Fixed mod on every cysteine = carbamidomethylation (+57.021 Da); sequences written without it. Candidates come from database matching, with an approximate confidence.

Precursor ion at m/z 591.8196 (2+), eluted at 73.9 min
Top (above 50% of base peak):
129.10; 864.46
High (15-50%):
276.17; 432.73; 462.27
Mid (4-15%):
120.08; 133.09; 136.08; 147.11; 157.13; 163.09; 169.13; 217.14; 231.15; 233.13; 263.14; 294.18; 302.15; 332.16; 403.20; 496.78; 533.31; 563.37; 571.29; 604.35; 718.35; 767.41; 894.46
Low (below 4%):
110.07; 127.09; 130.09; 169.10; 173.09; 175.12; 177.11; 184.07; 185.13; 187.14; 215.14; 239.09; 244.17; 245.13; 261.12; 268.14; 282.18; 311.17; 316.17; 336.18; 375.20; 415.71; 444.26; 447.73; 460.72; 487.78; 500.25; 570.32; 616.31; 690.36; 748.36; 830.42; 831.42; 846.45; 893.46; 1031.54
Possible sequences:
- (carb)-FKPYAAPAFK [probable, 90%]
Chemical formula: C59H83N13O13; Monoisotopic mass: 1181.6233 Da; Matched intensity: 71%; Bonds covered: 8 of 9; Protein match: Uncharacterized protein (A0A0F7SS99); Location: 66-75; Protein's organism: Phaffia rhodozyma; Measured neutral mass: 1181.625 Da
Matched peaks: 120.08 F immonium, 129.10 y1-H2O, 130.09 y1-NH3, 136.08 Y immonium, 147.11 y1, 163.09 a1, 276.17 y2-H2O, 294.18 y2, 302.15 b2-NH3, 311.17 int(AAPA), 316.17 int(PAF), 332.16 int(PYA), 403.20 int(PYAA), 432.73 y8++, 444.26 y4-H2O, 462.27 y4, 496.78 y9++, 500.25 int(PYAAP), 533.31 y5, 571.29 int(PYAAPA), 604.35 y6, 767.41 y7, 864.46 y8

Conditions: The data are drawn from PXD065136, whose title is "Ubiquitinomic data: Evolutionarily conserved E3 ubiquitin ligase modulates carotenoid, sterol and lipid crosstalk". Material from Phaffia rhodozyma was analysed. Recorded for this sample: strain: CBS 6938; genotype: wild type; material: cells; time: 12 h culture; extract: K-ε-GG ubiquitin remnant peptide enrichment. Proteins were digested with trypsin. Mass spectrometer: Q Exactive HF-X. Fragmentation method: HCD.